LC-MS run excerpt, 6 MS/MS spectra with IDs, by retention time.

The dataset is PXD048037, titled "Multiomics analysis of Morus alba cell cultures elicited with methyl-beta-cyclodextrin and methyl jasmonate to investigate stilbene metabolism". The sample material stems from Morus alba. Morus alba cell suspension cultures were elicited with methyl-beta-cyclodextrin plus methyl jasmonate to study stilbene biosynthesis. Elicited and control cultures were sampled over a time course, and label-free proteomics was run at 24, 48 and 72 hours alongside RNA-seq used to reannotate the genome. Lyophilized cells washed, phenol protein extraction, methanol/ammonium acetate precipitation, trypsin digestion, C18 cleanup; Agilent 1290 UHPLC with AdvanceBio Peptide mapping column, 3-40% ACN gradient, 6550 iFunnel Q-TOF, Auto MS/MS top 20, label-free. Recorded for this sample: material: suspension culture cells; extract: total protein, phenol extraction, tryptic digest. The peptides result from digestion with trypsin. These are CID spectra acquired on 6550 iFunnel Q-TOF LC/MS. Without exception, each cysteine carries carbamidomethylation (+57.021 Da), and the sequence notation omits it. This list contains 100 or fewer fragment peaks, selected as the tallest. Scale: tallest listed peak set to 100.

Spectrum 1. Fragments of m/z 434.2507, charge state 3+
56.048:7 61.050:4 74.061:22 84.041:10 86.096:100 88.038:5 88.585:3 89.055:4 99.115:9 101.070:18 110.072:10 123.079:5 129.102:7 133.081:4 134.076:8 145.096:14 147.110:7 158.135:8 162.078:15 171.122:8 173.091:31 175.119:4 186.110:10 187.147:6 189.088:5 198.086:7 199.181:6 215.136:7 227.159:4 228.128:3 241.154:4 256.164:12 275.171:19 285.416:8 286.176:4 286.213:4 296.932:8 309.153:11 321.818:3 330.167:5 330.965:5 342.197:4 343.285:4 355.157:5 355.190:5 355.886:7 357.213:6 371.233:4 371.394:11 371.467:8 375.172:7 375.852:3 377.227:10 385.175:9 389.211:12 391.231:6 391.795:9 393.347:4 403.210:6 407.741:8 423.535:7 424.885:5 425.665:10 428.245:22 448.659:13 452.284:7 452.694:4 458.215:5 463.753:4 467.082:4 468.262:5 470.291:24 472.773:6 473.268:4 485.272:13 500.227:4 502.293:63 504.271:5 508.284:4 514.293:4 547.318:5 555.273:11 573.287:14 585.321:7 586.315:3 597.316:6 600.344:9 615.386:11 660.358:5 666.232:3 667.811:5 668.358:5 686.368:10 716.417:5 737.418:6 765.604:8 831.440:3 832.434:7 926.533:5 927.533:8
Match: TAIAIDTILNQK
Assignment confidence: 90%
Monoisotopic mass: 1299.7398 Da
Neutral mass: 1299.730 Da
Ions assigned:
y1: 147.11
y1++: 74.06
y2: 275.17
y3: 389.21
y4: 502.29
y5: 615.39
y6: 716.42
y7: 831.44
y8++: 472.77
y9++: 508.28
y11++: 600.34
b2: 173.09
b3: 286.18
b4: 357.21
b5: 470.29
b6: 585.32
b7: 686.37
y1-H2O: 129.10
y4-NH3: 485.27
y8-H2O: 926.53
b5-H2O: 452.28
b7-H2O: 668.36
a2: 145.10
precursor-H2O+++: 428.25
internal TI: 215.14
internal AIA: 256.16
internal IDT: 330.17
L/I immonium: 86.10
D immonium: 88.04
Q immonium: 101.07

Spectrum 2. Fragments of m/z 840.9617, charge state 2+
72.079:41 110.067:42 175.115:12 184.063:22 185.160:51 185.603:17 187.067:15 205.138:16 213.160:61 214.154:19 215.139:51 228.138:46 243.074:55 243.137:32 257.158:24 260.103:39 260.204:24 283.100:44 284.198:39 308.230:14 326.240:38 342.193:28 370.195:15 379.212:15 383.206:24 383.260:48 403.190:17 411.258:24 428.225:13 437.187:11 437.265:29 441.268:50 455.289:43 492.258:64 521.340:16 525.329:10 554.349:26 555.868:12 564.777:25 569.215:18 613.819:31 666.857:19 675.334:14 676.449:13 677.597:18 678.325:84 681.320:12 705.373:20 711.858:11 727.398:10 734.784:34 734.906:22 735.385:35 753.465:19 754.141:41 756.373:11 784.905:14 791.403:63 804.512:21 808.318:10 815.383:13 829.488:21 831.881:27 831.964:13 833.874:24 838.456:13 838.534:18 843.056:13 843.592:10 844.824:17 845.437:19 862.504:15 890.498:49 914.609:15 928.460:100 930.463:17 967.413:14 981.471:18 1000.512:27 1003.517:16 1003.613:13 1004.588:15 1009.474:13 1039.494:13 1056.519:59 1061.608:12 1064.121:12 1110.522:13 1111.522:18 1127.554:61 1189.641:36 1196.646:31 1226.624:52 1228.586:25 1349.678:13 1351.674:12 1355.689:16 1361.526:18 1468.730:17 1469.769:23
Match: LVLEVAQHLGESMVR
Assignment confidence: 99%
Monoisotopic mass: 1679.9029 Da
Protein match: ATP synthase subunit beta (L484_025862, W9R2H6)
Protein positions: 119-133
Neutral mass: 1679.909 Da
Ions assigned:
y1: 175.12
y4: 492.26
y6: 678.33
y7: 791.40
y8: 928.46
y9: 1056.52
y10: 1127.55
y11: 1226.62
y11++: 613.82
y12: 1355.69
y13: 1468.73
b2: 213.16
b3: 326.24
b4: 455.29
b5: 554.35
b7: 753.47
b8: 890.50
b9: 1003.61
b11: 1189.64
y2-NH3: 257.16
y9-NH3: 1039.49
y10-NH3: 1110.52
b3-H2O: 308.23
b4-H2O: 437.27
a8: 862.50
precursor-H2O++: 831.96
internal VLEV: 441.27
V immonium: 72.08
y10-NH3 iso1: 1111.52

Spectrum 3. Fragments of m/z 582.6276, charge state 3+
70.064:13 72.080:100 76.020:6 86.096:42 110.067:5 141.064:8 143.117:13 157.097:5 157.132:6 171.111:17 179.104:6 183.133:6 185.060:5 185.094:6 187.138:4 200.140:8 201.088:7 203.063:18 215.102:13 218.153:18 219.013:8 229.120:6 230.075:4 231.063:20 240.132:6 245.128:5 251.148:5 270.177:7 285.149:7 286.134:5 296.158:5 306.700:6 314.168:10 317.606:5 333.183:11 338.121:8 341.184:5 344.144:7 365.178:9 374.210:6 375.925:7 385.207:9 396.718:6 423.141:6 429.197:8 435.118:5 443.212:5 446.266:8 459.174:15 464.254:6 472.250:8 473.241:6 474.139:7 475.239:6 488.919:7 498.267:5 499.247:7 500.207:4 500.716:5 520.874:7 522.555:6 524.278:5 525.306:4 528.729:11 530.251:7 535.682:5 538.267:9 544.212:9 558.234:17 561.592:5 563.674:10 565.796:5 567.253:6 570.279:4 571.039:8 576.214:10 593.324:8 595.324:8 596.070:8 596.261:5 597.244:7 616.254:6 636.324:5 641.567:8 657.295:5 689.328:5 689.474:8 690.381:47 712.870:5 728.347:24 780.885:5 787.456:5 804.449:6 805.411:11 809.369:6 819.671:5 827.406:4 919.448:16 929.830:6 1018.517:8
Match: DDIDVVAVNDPFIDAK
Assignment confidence: 99%
Monoisotopic mass: 1744.8519 Da
Protein match: Glyceraldehyde-3-phosphate dehydrogenase (L484_023933, W9R0D7)
Protein positions: 126-141
Neutral mass: 1744.861 Da
Ions assigned:
y2: 218.15
y3: 333.18
y4: 446.27
y5: 593.32
y6: 690.38
y7: 805.41
y8: 919.45
y9: 1018.52
b2: 231.06
b3: 344.14
b4: 459.17
b5: 558.23
b7: 728.35
b8: 827.41
y2-H2O: 200.14
a2: 203.06
internal VA-CO: 143.12
internal VA: 171.11
internal DV: 215.10
internal DI: 229.12
internal ND: 230.08
internal PF: 245.13
internal DVVA: 385.21
internal DIDV: 443.21
internal DPFI: 473.24
P immonium: 70.06
V immonium: 72.08
L/I immonium: 86.10

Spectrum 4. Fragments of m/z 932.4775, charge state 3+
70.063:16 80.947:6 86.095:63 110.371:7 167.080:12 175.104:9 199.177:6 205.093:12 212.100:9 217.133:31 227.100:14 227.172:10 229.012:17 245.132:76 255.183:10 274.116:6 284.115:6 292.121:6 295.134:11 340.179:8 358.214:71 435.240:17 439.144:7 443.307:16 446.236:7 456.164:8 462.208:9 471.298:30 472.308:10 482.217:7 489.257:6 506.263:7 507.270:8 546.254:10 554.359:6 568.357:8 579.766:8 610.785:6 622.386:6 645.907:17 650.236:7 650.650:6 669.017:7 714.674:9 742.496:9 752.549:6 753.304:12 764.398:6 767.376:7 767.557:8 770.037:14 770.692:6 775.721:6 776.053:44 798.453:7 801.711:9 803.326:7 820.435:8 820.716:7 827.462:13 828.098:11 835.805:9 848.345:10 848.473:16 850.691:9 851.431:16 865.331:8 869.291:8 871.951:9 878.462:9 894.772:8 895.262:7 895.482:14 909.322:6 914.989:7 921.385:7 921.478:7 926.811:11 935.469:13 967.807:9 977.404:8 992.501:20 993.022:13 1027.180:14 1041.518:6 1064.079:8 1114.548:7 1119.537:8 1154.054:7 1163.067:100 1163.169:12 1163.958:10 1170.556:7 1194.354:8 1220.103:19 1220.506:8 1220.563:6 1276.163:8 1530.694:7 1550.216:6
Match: IMLLPEDNPNATHIMIATGTGVAPYR
Assignment confidence: 90%
Monoisotopic mass: 2794.4146 Da
Protein match: Ferredoxin--NADP reductase, chloroplastic (L484_026009, W9R7S9)
Protein positions: 233-258
Neutral mass: 2794.411 Da
Ions assigned:
y3: 435.24
y4: 506.26
y8: 820.44
y9: 921.48
y10: 992.50
y18++: 935.47
y21++: 1114.55
y22++: 1163.07
y24++: 1276.16
b2: 245.13
b3: 358.21
b4: 471.30
b5: 568.36
y17-NH3++: 878.46
y20-NH3++: 1041.52
y22-H2O++: 1154.05
b10-H2O: 1119.54
a2: 217.13
a4: 443.31
precursor-NH3+++: 926.81
internal PE: 227.10
P immonium: 70.06
L/I immonium: 86.10

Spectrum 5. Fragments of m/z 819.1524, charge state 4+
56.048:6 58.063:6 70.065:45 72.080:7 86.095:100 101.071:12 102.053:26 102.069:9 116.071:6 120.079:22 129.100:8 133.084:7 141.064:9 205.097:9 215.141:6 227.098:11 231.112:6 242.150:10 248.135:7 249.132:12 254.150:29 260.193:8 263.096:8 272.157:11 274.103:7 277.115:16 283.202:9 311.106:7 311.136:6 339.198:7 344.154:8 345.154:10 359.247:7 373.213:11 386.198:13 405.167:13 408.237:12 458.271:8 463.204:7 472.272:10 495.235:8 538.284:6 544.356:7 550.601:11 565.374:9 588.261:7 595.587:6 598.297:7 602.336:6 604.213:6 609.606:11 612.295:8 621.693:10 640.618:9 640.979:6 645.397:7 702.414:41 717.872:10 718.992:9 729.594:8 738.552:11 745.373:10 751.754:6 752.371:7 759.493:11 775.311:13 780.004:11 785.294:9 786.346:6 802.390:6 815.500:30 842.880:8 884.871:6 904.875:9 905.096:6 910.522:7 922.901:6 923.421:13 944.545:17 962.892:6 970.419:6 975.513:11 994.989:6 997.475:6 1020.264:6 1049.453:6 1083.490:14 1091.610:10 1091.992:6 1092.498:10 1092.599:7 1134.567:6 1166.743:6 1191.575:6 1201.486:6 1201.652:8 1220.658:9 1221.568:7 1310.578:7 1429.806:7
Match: GTLTDGTVFDSSYDRNDPIQFELGTGQVIK
Assignment confidence: 90%
Monoisotopic mass: 3272.5837 Da
Protein match: peptidylprolyl isomerase (L484_015820, W9RP68)
Protein positions: 59-88
Neutral mass: 3272.580 Da
Ions assigned:
y2: 260.19
y5: 544.36
y6: 645.40
y7: 702.41
y8: 815.50
y9: 944.55
y10: 1091.61
y13: 1429.81
y21++: 1191.58
b3: 272.16
b4: 373.21
b8: 745.37
b17++: 922.90
b20++: 1091.99
y11-H2O: 1201.65
b2-H2O: 141.06
b3-H2O: 254.15
b20-NH3++: 1083.49
internal TDG: 274.10
internal GTGQ: 344.15
P immonium: 70.07
V immonium: 72.08
L/I immonium: 86.10
Q immonium: 101.07
F immonium: 120.08
b20++ iso1: 1092.50

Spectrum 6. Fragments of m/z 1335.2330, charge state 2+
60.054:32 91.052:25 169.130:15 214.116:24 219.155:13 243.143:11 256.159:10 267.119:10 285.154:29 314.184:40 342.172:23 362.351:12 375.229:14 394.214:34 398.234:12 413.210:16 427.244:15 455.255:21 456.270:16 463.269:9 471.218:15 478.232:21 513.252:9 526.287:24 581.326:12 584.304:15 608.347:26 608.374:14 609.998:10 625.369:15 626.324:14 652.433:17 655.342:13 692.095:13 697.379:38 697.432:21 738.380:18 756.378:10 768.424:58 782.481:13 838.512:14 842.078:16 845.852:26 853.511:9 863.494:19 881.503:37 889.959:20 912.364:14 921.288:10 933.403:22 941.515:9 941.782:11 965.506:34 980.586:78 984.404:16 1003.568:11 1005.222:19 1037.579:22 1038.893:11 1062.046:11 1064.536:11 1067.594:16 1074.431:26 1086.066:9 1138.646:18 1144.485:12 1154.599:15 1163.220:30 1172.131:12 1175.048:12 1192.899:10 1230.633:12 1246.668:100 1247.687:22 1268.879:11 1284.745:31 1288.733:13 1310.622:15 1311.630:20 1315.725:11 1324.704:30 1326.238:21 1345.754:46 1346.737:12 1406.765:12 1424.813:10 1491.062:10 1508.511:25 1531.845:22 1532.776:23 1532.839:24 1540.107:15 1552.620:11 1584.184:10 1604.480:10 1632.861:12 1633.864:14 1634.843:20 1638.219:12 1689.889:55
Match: ALAAAGAEILVGTWVPALNIFESSLR
Assignment confidence: 99%
Monoisotopic mass: 2668.4588 Da
Protein match: Enoyl-[acyl-carrier-protein] reductase [NADH], chloroplastic (L484_018412, W9QYC5)
Protein positions: 111-136
Neutral mass: 2668.451 Da
Ions assigned:
y3: 375.23
y6: 738.38
y8: 965.51
y11: 1246.67
y12: 1345.75
y13: 1531.85
y14: 1632.86
y15: 1689.89
y22++: 1172.13
b5: 398.23
b6: 455.26
b7: 526.29
b8: 655.34
b9: 768.42
b10: 881.50
b11: 980.59
b12: 1037.58
b13: 1138.65
b14: 1324.70
b10-H2O: 863.49
a10: 853.51
precursor-H2O++: 1326.24
internal AAA: 214.12
y13 iso1: 1532.84
y14 iso1: 1633.86